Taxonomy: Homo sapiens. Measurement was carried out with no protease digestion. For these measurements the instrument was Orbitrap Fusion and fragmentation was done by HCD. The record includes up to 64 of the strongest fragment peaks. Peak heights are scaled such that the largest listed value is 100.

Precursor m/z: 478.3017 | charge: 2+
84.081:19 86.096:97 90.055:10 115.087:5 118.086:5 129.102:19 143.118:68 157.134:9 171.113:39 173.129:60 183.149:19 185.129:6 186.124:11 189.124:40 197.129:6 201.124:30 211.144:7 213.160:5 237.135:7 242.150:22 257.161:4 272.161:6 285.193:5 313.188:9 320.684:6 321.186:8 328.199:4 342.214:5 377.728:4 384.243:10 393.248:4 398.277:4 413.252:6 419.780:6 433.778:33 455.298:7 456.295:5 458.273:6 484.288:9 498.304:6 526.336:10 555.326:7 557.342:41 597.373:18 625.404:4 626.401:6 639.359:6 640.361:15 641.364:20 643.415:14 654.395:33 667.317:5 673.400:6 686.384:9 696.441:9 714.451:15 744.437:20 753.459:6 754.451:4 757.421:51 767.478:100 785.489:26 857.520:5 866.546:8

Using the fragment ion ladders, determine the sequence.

Since the precursor at m/z 478.3017 has charge 2+, its neutral mass is 954.589 Da.

Start at 19.018 (water plus a proton) and follow the y series from the C-terminus:
y1 90.055: +71.037 = A
y2 189.124: +99.069 = V
y ion 643.415: +454.291 = an unread stretch
y ion 714.451: +71.036 = A
y ion 785.489: +71.038 = A
Remainder from the last y ion to MH+: 170.11 = a gap, perhaps A + V, or G + L/I

The b ladder begins at 1.007 (a proton) and is read from the N-terminus:
b2 171.113: +170.106 = a gap, perhaps A + V, or G + L/I
b3 242.150: +71.037 = A
b4 313.188: +71.038 = A
b6 498.304: +185.116 = a gap, perhaps G + K
b7 555.326: +57.022 = G
b8 654.395: +99.069 = V
b9 767.478: +113.083 = L/I
b10 866.546: +99.068 = V
Remainder from the last b ion to MH+ minus water: 71.04 = A

Sequence with mass gaps: (170.106 Da)AA(185.116 Da)GVLVA. Read L as L or I.

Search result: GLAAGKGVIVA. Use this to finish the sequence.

GL accounts for the 170.106 gap (calc. 170.106).
GK accounts for the 185.116 gap (calc. 185.116).
Peptide mass: 954.586 Da (calculated).

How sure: almost certain, 99%
Marked peaks: 84.081 = imm. K-17, 86.096 = imm. L/I, 90.055 = y1, 143.118 = a2, 157.134 = internal LA-28, 171.113 = b2, 185.129 = internal LA, 186.124 = internal GK, 189.124 = y2, 213.160 = internal VI, 242.150 = b3, 257.161 = internal AGK, 285.193 = a4, 313.188 = b4, 328.199 = internal AAGK, 342.214 = internal GKGV, 384.243 = b9(2+), 393.248 = y9(2+), 398.277 = internal KGVI, 433.778 = b10(2+), 498.304 = b6, 555.326 = b7, 626.401 = a8, 643.415 = y7, 654.395 = b8, 714.451 = y8, 767.478 = b9, 785.489 = y9, 866.546 = b10
Likely also present: SLAEPRVSV (2+), giving 118.086 = y1, 201.124 = b2, 272.161 = b3, 557.342 = y5, 686.384 = y6, 757.421 = y7